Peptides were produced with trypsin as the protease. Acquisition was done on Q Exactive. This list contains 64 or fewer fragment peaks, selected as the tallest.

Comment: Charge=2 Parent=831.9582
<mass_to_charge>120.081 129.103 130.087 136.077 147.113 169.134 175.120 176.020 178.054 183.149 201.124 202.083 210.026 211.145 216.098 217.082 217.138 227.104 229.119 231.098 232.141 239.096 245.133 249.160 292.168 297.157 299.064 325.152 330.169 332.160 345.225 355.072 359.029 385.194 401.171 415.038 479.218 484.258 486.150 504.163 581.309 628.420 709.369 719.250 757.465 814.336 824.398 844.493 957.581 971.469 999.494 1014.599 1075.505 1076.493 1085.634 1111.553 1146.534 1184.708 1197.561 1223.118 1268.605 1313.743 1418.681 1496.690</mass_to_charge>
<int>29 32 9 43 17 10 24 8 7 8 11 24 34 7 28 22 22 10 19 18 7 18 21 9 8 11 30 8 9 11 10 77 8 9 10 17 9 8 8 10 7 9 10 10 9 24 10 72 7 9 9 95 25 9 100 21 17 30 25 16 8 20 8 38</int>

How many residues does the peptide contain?
16 residues long.

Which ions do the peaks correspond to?
1085.634 y11; 1014.599 y10; 844.493 y8; 1184.708 y12; 120.081 imm. F; 175.120 y1; 1313.743 y13; 332.160 b3-H2O; 345.225 y3; 757.465 y7; 330.169 internal TEV; 628.420 y6; 479.218 b4; 957.581 y9; 232.141 y2

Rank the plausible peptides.
FTTEVAGISELGLIGR
Probability correct: 99%

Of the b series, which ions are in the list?
b4.

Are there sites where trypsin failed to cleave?
None were missed.

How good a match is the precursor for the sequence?
The calculated m/z equals 831.9567; accordingly, the error equals +1.8 ppm.